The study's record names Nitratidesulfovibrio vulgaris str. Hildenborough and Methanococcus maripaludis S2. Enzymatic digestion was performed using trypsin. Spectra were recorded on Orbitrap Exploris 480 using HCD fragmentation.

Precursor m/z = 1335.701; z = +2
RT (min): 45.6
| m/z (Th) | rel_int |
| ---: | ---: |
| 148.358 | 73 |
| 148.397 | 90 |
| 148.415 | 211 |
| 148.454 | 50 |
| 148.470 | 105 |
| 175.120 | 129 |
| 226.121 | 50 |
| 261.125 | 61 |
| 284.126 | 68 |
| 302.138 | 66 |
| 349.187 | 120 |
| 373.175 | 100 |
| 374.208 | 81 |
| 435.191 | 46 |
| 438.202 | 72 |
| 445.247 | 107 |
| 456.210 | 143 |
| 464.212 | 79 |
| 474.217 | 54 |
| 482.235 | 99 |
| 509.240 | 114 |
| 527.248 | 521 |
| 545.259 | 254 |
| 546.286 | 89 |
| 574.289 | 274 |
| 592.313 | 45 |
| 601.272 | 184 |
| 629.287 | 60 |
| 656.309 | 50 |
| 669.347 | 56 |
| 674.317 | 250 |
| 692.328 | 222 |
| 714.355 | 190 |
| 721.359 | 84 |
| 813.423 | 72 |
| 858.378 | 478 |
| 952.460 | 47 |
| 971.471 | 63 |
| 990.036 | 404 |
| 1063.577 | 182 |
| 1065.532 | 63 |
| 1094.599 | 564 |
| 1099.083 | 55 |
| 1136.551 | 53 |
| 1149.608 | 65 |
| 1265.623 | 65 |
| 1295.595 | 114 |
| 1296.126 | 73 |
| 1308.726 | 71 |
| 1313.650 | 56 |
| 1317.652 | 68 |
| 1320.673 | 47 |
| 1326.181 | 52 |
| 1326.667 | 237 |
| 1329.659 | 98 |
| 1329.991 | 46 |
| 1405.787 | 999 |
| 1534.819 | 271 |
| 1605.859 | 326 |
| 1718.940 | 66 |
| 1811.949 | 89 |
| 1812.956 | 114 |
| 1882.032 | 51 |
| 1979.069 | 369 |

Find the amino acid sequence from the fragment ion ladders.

The 2+ precursor at m/z 1335.701 corresponds to a neutral mass of 2669.387 Da.

y series, C-terminal residue first, counted from water plus a proton (19.018):
y1 175.120: +156.102 = R
y3 349.187: +174.067 = maybe S + S
y4 464.212: +115.025 = D
y5 601.272: +137.060 = H
y6 714.355: +113.083 = L/I
y7 813.423: +99.068 = V
y ion 1094.599: +281.176 = a gap (residues unknown)
y ion 1308.726: +214.127 = a gap (could be L/I + T, in either order)
y ion 1405.787: +97.061 = P
y ion 1534.819: +129.032 = E
y ion 1605.859: +71.040 = A
y ion 1718.940: +113.081 = L/I
y ion 1979.069: +260.129 = a gap (could be L/I + M(+15.99), or P + Y, in either order)
Interval from the last y ion to the full peptide (MH+): 691.33 = a gap (residues unknown)

b ladder as read from the N-terminus, with a proton (1.007) as the base:
b ion 302.138: +301.131 = a gap (residues unknown)
b ion 373.175: +71.037 = A
b ion 474.217: +101.042 = T
b ion 545.259: +71.042 = A
b ion 692.328: +147.069 = F
b ion 952.460: +260.132 = a gap (could be L/I + M(+15.99), or P + Y, in either order)
b ion 1065.532: +113.072 = L/I
b ion 1136.551: +71.019 = A

Combined: <301.131>ATAF<260.132>LAEP<214.127><281.176>VLHD<174.067>R. These steps give only the mass of each gap. L = Leu or Ile.

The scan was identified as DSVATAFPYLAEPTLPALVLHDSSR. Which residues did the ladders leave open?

301.131 = DSV (calculated 301.127)
260.132 = PY (calculated 260.116)
214.127 = TL (calculated 214.132)
281.176 = PAL (calculated 281.174)
174.067 = SS (calculated 174.064)
The whole peptide comes to 2669.370 Da, against 2669.387 measured.

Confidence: 99%
Matched peaks: {"1405.79": "y13", "1094.60": "y10", "527.25": "b6-H2O", "990.04": "y18 2+", "1979.07": "y18", "1605.86": "y15", "574.29": "int(PYLAE)", "1534.82": "y14", "545.26": "b6", "674.32": "b7-H2O", "1326.67": "parent-H2O 2+", "692.33": "b7", "714.36": "y6", "601.27": "y5", "1063.58": "y19 2+", "456.21": "b5-H2O", "175.12": "y1", "349.19": "y3", "445.25": "int(PYLA)", "373.18": "b4", "374.21": "int(PYL)", "464.21": "y4", "813.42": "y7", "1308.73": "y12", "284.13": "b3-H2O", "302.14": "b3", "1718.94": "y16", "1149.61": "y21 2+", "1265.62": "b12", "1065.53": "b10", "261.13": "int(PY)", "1099.08": "y20 2+", "474.22": "b5", "1136.55": "b11", "1882.03": "y17", "952.46": "b9"}